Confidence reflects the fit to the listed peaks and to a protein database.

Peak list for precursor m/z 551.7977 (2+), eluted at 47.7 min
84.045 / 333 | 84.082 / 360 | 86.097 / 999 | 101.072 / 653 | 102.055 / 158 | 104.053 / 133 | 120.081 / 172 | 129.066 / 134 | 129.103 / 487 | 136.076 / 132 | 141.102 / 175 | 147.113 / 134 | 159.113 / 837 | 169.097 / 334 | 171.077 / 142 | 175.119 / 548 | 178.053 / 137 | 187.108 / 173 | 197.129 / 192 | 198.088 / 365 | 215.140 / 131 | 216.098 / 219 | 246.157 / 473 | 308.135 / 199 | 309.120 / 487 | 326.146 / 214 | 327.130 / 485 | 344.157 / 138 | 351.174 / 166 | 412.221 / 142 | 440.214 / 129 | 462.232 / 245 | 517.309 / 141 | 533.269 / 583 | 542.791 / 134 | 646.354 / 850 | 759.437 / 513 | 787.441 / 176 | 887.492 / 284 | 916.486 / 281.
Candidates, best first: {"QSQILASEAR": "confident, 99%"}
Modified residues: none
Formula: C45H79N15O17
Precursor error: +2.7 ppm
Matched intensity: 58%
Bond coverage: 7 of 9
Neutral mass: 1101.581 Da
Order not shown by the fragments: Q1-S2, S7-E8
Peak labels: 86.097 imm(L/I) | 646.354 y6 | 101.072 a1 | 533.269 y5 | 175.119 y1 | 759.437 y7 | 327.130 b3-17 | 246.157 y2 | 198.088 b2-18 | 84.045 imm(E-18) | 887.492 y8 | 462.232 y4 | 216.098 b2 | 326.146 b3-18 | 102.055 imm(E) | 344.157 b3 | 542.791 precursor-18^2+ | 440.214 b4-17

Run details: Experimental condition: organism: Montipora capitata; material: coral tissue and skeletal matrix. Enzyme: trypsin. Fragmentation was carried out by HCD, with Q Exactive as the instrument.